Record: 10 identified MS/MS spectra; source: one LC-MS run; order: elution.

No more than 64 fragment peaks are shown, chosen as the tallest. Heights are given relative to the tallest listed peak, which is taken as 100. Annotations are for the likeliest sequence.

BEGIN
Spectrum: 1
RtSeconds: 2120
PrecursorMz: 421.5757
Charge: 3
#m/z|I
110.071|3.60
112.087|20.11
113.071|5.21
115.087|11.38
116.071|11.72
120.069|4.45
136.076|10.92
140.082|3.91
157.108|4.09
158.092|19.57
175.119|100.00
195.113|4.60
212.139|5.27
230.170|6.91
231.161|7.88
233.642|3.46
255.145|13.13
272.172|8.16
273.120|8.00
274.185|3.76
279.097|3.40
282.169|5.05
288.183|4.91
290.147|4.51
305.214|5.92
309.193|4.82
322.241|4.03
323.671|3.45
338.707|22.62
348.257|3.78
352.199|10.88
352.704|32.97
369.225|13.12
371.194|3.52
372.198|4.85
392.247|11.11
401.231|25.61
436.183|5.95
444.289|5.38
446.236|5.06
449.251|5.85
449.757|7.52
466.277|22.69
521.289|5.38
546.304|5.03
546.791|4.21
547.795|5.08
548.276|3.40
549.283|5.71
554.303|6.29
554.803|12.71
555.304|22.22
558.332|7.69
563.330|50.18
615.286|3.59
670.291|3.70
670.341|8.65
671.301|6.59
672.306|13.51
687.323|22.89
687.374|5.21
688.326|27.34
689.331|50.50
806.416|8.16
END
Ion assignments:
- y(1), 175.119
- y(2), 272.172
- y(4), 446.236
- b(1) 2+, 231.161
- y(1)-H2O, 157.108
- y(1)-NH3, 158.092
- y(2)-NH3, 255.145
- int(VSSP), 371.194
- imm. R-NH3, 112.087
- whole tag, 305.214
Putative IDs:
  [+304.2071]-RQEVSSPR	0.90
  [+304.2071]-RLNERDR	0.05
More than one peptide fits the precursor and some of the fragments.
Source protein: TRAF family member-associated NF-kappa-B activator (TANK, Q92844)
Organism: Homo sapiens

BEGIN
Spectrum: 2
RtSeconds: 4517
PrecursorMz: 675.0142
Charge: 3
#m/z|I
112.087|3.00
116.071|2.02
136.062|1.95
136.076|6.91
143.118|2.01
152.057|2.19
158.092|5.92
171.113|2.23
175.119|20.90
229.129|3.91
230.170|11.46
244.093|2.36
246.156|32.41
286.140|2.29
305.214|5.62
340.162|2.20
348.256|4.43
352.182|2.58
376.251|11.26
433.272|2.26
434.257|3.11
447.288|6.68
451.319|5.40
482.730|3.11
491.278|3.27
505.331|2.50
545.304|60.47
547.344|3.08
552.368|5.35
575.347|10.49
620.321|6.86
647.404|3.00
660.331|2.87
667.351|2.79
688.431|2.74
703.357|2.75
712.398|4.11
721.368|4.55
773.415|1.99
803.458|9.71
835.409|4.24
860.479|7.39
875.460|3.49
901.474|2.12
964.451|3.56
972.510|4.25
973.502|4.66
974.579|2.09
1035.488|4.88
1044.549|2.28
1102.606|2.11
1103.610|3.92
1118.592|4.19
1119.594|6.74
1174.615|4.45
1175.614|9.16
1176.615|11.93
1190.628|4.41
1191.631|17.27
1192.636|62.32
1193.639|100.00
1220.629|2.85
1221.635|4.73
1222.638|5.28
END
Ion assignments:
- y(1), 451.319
- y(2), 552.368
- y(3), 712.398
- y(4), 875.460
- b(2), 491.278
- b(3), 620.321
- b(4), 721.368
- b(5), 835.409
- b(6), 964.451
- b(7), 1035.488
- b(4)-H2O, 703.357
- imm. Y, 136.076
- whole tag, 305.214
Putative IDs:
  [+304.2071]-DAETNEAIYC[+57.0215]TK[+304.2071]	0.90
Source protein: Ral GTPase-activating protein subunit alpha-1 (RALGAPA1, Q6GYQ0)
Organism: Homo sapiens
Probably mixed in: [+304.2071]-AAQLDGLEAR, charge 2, m/z 674.38; its peaks: y(1) 175.119, y(2) 246.156, b(2) 447.288, y(5) 545.304, b(3) 575.347, y(6) 660.331, b(4) 688.431, y(7) 773.415, b(5) 803.458, b(6) 860.479, y(8) 901.474, y(9) 972.510, b(8) 1102.606

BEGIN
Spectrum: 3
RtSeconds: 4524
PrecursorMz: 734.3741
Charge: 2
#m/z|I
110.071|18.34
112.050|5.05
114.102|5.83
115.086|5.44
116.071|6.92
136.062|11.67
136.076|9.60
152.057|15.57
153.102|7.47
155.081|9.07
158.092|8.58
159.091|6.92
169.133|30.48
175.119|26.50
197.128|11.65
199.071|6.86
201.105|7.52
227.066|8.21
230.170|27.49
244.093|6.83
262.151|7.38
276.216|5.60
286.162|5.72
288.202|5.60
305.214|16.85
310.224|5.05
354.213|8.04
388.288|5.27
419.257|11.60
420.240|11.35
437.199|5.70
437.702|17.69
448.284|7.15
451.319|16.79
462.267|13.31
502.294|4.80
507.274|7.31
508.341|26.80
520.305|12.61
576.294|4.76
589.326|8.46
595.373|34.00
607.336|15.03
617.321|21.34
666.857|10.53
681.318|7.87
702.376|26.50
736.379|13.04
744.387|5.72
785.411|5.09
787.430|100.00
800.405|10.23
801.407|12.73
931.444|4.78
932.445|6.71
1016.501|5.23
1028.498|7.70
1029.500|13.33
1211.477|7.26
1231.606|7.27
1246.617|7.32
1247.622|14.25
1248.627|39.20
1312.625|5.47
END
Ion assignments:
- y(1), 175.119
- y(2), 288.202
- y(4), 462.267
- y(7), 787.430
- y(9), 1016.501
- b(3), 681.318
- y(1)-NH3, 158.092
- b(2)-CH4SO, 502.294
- b(3)-CH4SO, 617.321
- parent-CH4SO 2+, 702.376
- whole tag, 305.214
Putative IDs:
  [+304.2071]-M[+15.9949]NDPVESSLR	0.98
Source protein: Ankyrin-3 (ANK3, Q12955)
Organism: Homo sapiens

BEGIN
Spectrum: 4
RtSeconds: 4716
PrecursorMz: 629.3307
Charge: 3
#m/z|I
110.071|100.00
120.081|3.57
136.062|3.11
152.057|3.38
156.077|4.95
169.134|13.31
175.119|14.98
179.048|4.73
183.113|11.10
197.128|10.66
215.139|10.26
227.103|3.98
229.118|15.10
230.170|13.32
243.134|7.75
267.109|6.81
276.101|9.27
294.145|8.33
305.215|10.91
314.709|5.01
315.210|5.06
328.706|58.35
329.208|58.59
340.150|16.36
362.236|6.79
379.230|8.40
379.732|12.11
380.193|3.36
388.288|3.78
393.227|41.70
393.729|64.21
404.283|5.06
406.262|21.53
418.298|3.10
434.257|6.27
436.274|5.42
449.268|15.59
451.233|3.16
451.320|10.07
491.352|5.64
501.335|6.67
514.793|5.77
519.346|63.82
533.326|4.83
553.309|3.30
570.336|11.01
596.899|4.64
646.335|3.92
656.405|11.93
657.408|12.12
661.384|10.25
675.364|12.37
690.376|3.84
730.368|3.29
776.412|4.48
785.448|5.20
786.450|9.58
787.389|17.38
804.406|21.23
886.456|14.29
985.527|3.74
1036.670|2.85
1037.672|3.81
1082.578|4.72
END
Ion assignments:
- y(1), 175.119
- y(5), 570.336
- y(6), 730.368
- y(7), 787.389
- y(8), 886.456
- y(9), 985.527
- y(10), 1082.578
- b(1), 362.236
- b(2), 449.268
- b(4), 675.364
- b(5), 804.406
- y(5)-NH3, 553.309
- a(5), 776.412
- whole tag, 305.215
Putative IDs:
  [+304.2071]-GSPEEPVVGC[+57.0215]PLGQR	0.90
Source protein: PWWP domain-containing DNA repair factor 3A (PWWP3A, Q2TAK8)
Organism: Homo sapiens

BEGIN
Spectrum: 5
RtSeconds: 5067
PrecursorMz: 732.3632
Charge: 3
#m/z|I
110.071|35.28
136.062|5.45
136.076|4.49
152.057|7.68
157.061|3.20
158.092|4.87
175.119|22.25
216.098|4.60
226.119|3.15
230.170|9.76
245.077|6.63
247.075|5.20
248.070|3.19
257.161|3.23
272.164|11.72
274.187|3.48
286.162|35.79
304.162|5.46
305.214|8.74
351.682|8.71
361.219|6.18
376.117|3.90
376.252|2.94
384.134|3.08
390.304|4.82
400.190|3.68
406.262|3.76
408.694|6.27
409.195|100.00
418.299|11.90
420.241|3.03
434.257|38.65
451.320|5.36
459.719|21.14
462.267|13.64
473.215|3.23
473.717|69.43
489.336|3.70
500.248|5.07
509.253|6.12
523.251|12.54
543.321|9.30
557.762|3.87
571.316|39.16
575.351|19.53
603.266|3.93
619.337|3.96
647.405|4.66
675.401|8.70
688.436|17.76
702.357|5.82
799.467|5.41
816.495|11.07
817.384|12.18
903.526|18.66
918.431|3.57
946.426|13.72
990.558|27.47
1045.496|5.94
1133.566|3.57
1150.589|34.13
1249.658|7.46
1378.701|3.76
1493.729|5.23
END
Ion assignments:
- y(1), 175.119
- y(2), 274.187
- y(3), 361.219
- y(4), 462.267
- y(5), 575.351
- y(6), 688.436
- y(7), 816.495
- y(8), 903.526
- y(9), 990.558
- y(10), 1150.589
- y(11), 1249.658
- y(12), 1378.701
- y(13), 1493.729
- b(1), 434.257
- b(2), 571.316
- b(2) 2+, 286.162
- b(3), 702.357
- b(3) 2+, 351.682
- b(4), 817.384
- b(4) 2+, 409.195
- b(5), 946.426
- b(5) 2+, 473.717
- b(6), 1045.496
- b(6) 2+, 523.251
- b(7) 2+, 603.266
- y(1)-NH3, 158.092
- y(2)-NH3, 257.161
- y(7)-NH3, 799.467
- y(10)-NH3, 1133.566
- b(4)-H2O 2+, 400.190
- a(1), 406.262
- a(2), 543.321
- a(5), 918.431
- int(SQ), 216.098
- int(DE), 245.077
- int(MD), 247.075
- int(C[+57.0215]S), 248.070
- int(MDE), 376.117
- int(HMD), 384.134
- imm. H, 110.071
- whole tag, 305.214
Putative IDs:
  [+304.2071]-EHMDEVC[+57.0215]SSQLLTSVR	0.99
Source protein: Pericentriolar material 1 protein (PCM1, Q15154)
Organism: Homo sapiens

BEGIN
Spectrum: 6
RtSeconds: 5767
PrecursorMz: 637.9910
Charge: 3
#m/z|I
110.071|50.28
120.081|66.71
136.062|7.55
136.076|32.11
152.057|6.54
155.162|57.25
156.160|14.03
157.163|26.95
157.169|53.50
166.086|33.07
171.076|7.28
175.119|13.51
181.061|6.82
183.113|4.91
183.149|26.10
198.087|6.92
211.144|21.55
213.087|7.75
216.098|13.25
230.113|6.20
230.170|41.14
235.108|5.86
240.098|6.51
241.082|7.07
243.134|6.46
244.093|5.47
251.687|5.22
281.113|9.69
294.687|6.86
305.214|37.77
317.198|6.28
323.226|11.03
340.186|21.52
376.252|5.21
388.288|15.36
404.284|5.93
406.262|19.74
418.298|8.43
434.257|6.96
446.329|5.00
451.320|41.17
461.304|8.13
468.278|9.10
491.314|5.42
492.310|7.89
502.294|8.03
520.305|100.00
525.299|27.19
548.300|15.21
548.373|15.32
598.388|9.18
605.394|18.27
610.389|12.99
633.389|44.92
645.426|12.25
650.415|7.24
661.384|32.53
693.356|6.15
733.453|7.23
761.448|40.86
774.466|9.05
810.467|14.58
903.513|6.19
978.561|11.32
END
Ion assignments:
- y(1), 166.086
- y(2), 281.113
- b(1), 406.262
- b(2), 520.305
- b(3), 633.389
- b(4), 761.448
- b(2)-H2O, 502.294
- a(2), 492.310
- a(3), 605.394
- a(4), 733.453
- int(PLE), 340.186
- imm. F, 120.081
- whole tag, 305.214
Putative IDs:
  [+304.2071]-TNLQPLESTQSQDF	0.90
Source protein: DNA replication complex GINS protein PSF2 (GINS2, Q9Y248)
Organism: Homo sapiens

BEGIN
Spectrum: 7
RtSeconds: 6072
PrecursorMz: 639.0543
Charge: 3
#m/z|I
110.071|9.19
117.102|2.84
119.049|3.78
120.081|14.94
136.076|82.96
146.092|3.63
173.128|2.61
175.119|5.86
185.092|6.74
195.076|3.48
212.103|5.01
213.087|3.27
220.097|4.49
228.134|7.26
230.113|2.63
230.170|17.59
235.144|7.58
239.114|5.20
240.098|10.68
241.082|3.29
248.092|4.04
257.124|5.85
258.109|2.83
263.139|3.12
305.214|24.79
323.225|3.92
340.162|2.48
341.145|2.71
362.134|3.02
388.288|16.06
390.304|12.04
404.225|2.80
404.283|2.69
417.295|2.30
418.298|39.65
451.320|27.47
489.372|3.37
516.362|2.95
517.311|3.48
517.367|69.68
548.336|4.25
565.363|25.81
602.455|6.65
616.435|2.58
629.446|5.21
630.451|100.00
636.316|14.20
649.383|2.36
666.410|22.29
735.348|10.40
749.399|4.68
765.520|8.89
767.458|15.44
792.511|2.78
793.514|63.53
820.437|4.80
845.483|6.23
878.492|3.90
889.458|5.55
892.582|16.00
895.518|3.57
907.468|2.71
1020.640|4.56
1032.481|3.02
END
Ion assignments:
- y(1), 451.320
- y(2), 565.363
- y(3), 666.410
- y(4), 767.458
- y(5), 895.518
- b(1), 418.298
- b(2), 517.367
- b(3), 630.451
- b(4), 793.514
- b(5), 892.582
- b(6), 1020.640
- y(2)-NH3, 548.336
- y(3)-NH3, 649.383
- y(5)-NH3, 878.492
- a(1), 390.304
- a(2), 489.372
- a(3), 602.455
- a(4), 765.520
- int(QT-H2O), 212.103
- int(VQ), 228.134
- int(QT), 230.113
- int(YV-CO), 235.144
- int(QQ), 257.124
- int(YV), 263.139
- imm. Y, 136.076
- whole tag, 305.214
Putative IDs:
  [+304.2071]-IVIYVQQTTNK[+304.2071]	0.99
Source protein: Rab GTPase-activating protein 1 (RABGAP1, Q9Y3P9)
Organism: Homo sapiens

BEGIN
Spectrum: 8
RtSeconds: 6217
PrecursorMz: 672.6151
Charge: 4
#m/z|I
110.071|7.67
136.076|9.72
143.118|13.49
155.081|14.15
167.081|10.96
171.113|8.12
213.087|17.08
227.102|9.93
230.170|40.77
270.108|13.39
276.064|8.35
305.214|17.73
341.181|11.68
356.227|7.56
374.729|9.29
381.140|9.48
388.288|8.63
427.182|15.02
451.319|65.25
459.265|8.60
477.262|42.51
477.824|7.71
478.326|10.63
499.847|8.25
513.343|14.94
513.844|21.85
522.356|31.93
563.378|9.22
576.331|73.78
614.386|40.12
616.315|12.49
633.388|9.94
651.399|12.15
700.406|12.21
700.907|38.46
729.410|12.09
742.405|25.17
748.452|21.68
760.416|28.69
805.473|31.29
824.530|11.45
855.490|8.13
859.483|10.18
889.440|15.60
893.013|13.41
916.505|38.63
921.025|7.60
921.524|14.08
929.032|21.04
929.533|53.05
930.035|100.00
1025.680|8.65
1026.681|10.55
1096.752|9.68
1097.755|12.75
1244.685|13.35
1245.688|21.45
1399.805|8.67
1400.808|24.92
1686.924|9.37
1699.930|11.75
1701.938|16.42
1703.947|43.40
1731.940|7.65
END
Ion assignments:
- y(1), 451.319
- y(2), 522.356
- y(3), 651.399
- y(4), 748.452
- y(4) 2+, 374.729
- y(5), 805.473
- b(2), 477.262
- b(3), 576.331
- b(5), 760.416
- b(6), 859.483
- b(7), 916.505
- y(3)-H2O, 633.388
- b(5)-H2O, 742.405
- int(GPD), 270.108
- int(PSVG), 341.181
- int(PDVD), 427.182
- whole tag, 305.214
Putative IDs:
  [+304.2071]-GDVPSVGLEGPDVDLQGPEAK[+304.2071]	0.99
Source protein: Neuroblast differentiation-associated protein AHNAK (AHNAK, Q09666)
Organism: Homo sapiens
Probably mixed in: [+304.2071]-GRLPLLAVC[+57.0215]DYK[+304.2071], charge 3, m/z 671.73; its peaks: y(2) 614.386, y(3) 729.410, y(4) 889.440, b(7) 1025.680, b(10) 1399.805

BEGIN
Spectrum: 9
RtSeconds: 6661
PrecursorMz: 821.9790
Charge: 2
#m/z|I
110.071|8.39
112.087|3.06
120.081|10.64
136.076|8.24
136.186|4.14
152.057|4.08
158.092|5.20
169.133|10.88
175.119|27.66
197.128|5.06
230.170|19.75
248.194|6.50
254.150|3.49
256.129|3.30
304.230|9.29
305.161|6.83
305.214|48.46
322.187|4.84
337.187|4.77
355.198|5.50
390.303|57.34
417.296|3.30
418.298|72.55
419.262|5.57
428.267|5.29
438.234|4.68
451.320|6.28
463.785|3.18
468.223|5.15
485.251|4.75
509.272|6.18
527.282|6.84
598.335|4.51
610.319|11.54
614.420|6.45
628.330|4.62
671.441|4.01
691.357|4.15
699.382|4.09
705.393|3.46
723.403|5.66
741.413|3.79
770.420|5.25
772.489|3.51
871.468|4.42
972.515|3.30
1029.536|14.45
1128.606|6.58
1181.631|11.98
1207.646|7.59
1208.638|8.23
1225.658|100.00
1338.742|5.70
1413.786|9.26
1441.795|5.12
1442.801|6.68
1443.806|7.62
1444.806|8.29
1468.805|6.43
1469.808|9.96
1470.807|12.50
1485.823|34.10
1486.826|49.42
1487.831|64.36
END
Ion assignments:
- y(1), 175.119
- y(2), 322.187
- y(3), 485.251
- y(4), 598.335
- y(5), 699.382
- y(6), 770.420
- y(7), 871.468
- y(8), 972.515
- y(9), 1029.536
- y(10), 1128.606
- y(11), 1225.658
- b(1), 418.298
- b(3), 614.420
- b(4), 671.441
- b(5), 772.489
- y(1)-NH3, 158.092
- y(2)-NH3, 305.161
- y(3)-NH3, 468.223
- y(11)-H2O, 1207.646
- y(11)-NH3, 1208.638
- a(1), 390.303
- int(PV-CO), 169.133
- int(PV), 197.128
- int(PVG), 254.150
- int(PVGT), 355.198
- int(PVGTTA), 527.282
- imm. R-NH3, 112.087
- imm. F, 120.081
- imm. Y, 136.076
- whole tag, 305.214
Putative IDs:
  [+304.2071]-LPVGTTATLYFR	0.99
Source protein: Very-long-chain enoyl-CoA reductase (TECR, Q9NZ01)
Organism: Homo sapiens

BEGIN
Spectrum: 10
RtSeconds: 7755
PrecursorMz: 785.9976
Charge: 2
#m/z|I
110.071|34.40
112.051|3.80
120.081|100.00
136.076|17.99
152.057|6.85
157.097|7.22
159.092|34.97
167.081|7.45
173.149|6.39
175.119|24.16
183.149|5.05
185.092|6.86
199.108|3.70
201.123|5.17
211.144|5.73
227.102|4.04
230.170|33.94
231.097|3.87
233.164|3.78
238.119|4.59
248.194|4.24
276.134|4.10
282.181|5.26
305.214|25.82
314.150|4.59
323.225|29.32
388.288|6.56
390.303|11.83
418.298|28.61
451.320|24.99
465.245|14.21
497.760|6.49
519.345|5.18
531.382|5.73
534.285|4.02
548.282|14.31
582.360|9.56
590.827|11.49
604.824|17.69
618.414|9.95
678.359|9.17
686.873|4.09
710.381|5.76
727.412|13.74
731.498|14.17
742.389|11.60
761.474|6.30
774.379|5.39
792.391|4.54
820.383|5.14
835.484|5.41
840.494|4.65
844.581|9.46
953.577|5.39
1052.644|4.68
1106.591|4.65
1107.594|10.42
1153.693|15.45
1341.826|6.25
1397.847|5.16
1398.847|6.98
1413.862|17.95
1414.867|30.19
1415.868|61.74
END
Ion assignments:
- y(1), 175.119
- y(7), 727.412
- y(8), 840.494
- y(9), 953.577
- y(10), 1052.644
- y(11), 1153.693
- b(1), 418.298
- b(2), 519.345
- b(3), 618.414
- b(4), 731.498
- b(5), 844.581
- y(7)-NH3, 710.381
- a(1), 390.303
- whole tag, 305.214
Putative IDs:
  [+304.2071]-LTVLLPLAAAER	0.99
Source protein: Chondroitin sulfate synthase 2 (CHPF, Q8IZ52)
Organism: Homo sapiens

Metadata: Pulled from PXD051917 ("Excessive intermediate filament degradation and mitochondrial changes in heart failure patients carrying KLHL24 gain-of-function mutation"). The sample was sourced from Homo sapiens. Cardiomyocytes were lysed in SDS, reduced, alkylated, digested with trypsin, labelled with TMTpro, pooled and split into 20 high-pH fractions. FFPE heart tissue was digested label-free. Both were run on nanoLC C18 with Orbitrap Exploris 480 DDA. Digestion: trypsin. Acquisition details: instrument Orbitrap Exploris 480, fragmentation HCD.